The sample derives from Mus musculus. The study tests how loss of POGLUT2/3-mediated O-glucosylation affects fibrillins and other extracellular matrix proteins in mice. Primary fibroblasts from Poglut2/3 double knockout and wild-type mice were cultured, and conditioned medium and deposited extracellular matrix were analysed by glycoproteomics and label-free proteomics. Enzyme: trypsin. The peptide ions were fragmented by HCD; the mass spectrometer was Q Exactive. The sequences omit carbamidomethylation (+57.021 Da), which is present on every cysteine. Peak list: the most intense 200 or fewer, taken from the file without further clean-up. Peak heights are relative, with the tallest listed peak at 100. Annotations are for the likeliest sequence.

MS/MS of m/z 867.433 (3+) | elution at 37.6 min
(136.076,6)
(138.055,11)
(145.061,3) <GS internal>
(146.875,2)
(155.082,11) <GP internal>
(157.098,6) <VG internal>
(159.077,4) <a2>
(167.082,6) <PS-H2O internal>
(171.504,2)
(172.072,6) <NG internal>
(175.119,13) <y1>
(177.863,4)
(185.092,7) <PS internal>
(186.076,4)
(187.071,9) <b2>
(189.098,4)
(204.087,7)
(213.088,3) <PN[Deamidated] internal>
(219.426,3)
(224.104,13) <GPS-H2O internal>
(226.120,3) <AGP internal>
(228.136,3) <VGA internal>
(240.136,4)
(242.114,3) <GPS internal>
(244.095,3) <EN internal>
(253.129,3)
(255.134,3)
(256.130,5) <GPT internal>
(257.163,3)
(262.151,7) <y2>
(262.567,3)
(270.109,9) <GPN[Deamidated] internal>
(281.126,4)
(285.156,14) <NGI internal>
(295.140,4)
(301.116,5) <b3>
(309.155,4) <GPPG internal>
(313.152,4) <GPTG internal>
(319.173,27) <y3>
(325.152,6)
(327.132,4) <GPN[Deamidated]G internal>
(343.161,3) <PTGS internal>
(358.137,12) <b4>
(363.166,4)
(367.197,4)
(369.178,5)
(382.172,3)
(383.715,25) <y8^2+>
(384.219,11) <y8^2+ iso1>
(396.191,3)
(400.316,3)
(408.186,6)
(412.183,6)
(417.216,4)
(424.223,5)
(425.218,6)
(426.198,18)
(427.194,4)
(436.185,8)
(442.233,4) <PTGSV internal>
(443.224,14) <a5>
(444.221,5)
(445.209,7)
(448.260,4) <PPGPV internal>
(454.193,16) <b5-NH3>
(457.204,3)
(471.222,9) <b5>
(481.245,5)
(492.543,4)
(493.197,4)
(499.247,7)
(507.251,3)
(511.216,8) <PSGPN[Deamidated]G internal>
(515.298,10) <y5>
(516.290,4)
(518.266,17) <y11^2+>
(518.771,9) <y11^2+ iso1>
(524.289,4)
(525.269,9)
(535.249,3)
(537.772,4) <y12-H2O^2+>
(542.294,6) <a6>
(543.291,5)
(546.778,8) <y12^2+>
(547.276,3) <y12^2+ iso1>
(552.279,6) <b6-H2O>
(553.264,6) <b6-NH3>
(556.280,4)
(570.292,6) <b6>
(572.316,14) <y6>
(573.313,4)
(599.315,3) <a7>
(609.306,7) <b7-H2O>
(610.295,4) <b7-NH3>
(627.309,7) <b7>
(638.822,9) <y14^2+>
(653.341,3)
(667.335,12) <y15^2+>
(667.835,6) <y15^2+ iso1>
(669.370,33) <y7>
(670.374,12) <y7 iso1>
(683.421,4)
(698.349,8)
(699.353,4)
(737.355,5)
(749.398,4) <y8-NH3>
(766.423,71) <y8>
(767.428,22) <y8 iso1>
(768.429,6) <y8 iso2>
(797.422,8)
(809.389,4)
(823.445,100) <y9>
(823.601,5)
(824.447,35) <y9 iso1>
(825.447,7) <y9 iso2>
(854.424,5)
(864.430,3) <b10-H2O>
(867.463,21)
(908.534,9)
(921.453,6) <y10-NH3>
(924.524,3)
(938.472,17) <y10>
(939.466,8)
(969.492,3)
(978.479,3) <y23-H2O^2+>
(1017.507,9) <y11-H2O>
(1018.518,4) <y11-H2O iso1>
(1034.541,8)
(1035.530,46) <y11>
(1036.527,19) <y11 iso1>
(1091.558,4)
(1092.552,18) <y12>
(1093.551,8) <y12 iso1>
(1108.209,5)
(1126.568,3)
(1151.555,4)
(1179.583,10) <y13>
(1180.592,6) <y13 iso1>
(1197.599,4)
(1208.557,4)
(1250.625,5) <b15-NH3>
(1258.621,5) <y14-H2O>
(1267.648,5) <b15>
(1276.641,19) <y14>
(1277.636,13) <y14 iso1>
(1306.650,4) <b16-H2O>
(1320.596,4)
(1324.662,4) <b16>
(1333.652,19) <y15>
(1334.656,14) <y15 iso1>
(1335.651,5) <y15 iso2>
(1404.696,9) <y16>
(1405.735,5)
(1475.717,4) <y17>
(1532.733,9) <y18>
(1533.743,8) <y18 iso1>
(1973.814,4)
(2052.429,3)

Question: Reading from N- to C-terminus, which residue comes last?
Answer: Residue: arginine (R).

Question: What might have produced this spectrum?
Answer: GENGIVGPTGSVGAAGPSGPN[Deamidated]GPPGPVGSR (secure, 99%)